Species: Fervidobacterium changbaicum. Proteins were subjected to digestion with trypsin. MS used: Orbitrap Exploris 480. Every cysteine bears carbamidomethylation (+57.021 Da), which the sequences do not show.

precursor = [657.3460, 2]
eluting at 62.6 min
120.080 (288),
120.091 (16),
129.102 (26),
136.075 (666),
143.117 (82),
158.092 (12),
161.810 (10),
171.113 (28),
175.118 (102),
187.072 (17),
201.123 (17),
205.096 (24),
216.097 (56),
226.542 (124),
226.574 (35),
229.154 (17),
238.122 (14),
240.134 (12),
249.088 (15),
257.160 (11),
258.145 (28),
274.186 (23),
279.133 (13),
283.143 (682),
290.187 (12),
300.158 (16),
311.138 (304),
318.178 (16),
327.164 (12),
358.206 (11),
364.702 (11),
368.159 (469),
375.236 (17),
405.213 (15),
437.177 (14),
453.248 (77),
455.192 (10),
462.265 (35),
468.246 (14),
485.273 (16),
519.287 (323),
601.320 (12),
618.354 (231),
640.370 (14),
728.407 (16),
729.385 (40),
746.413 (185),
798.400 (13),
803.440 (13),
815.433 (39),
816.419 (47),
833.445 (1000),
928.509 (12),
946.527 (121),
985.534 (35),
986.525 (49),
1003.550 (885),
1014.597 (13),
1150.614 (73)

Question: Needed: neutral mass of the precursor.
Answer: 1312.677 Da, which is the difference m/z − 1.00728 multiplied by 2.

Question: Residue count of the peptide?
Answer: A total of 12 residues.

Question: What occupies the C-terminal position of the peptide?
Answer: Arginine, symbol R.

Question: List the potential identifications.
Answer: YFGISQVGSTVR
Confidence: very strong, 99%
Also possible: none in contention

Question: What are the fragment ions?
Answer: 120.08: immonium F | 136.08: immonium Y | 143.12: GI-CO internal | 158.09: y1-NH3 | 171.11: GI internal | 175.12: y1 | 201.12: IS internal | 205.10: FG internal | 216.10: SQ internal | 240.13: GIS-H2O internal | 257.16: y2-NH3 | 258.15: GIS internal | 274.19: y2 | 283.14: a2 | 311.14: b2 | 318.18: FGI internal | 358.21: y3-NH3 | 364.70: y7-H2O²⁺ | 368.16: b3 | 375.24: y3 | 405.21: FGIS internal | 462.27: y4 | 519.29: y5 | 618.35: y6 | 728.41: y7-H2O | 729.39: y7-NH3 | 746.41: y7 | 815.43: y8-H2O | 816.42: y8-NH3 | 833.45: y8 | 928.51: y9-H2O | 946.53: y9 | 985.53: y10-H2O | 986.53: y10-NH3 | 1003.55: y10 | 1150.61: y11

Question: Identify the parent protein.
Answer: NCS2 family permease (CBS1_10130, A0ABX5QUH0), residues 7 to 18.

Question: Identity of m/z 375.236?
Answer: m/z: 375.236 | Ion: y3 | Description: the last 3 residues (TVR), charge 1+